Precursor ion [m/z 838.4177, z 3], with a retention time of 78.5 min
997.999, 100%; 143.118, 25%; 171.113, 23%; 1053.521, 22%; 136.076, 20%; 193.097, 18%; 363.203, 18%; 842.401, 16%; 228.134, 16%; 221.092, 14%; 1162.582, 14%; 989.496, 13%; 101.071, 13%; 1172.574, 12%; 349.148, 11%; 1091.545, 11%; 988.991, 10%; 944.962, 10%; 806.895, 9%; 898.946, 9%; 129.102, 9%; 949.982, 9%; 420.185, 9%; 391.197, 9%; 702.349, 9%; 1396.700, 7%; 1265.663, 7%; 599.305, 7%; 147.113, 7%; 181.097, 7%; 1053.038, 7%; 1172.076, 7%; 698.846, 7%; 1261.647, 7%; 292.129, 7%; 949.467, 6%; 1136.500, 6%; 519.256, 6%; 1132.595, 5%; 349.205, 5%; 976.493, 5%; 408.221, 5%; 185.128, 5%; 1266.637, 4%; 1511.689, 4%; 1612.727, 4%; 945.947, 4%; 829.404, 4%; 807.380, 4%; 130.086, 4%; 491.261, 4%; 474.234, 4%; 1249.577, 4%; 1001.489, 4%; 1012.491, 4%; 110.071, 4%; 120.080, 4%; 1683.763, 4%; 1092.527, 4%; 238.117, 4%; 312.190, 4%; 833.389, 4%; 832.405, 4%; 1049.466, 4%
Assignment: AVGYQPTLATDMGTMQERITTTK - 0.99
Mods: none | Monoisotopic mass: 2512.2302 Da | Intensity explained: 74% | Backbone bonds with an ion: 12 of 22 | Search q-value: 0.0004 | From protein: ATP synthase F(1) complex catalytic subunit beta, mitochondrial (Atp5f1b, P56480) | Location: 328-350 | Order not shown by the fragments: A1-V2, T10-D11, G13-T20
Peak annotations: 147.11 y1, 349.21 y3, 1265.66 y11, 1396.70 y12, 698.85 y12^2, 806.90 y14^2, 842.40 y15^2, 898.95 y16^2, 949.47 y17^2, 998.00 y18^2, 1172.08 y21^2, 171.11 b2, 228.13 b3, 391.20 b4, 519.26 b5, 129.10 y1-H2O, 130.09 y1-NH3, 833.39 y15-H2O^2, 988.99 y18-H2O^2, 989.50 y18-NH3^2, 1053.04 y19-H2O^2, 1053.52 y19-NH3^2, 143.12 a2, 363.20 a4, 491.26 a5, 832.41 precursor-H2O^3, 185.13 int LA, 193.10 int GY-CO, 221.09 int GY, 292.13 int YQ, 312.19 int PTL, 349.15 int GYQ, 599.31 int PTLATD, 101.07 Imm-Q, 136.08 Imm-Y, 1172.57 y21^2 isotope

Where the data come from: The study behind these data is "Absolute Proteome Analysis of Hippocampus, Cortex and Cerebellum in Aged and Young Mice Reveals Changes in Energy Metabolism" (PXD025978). Organism: Mus musculus. Sample conditions: strain: C57BL/10J; extract: SDS lysate, MED FASP LysC and trypsin digest. Proteins were proteolysed with trypsin. Fragmentation: HCD; instrument: Q Exactive HF.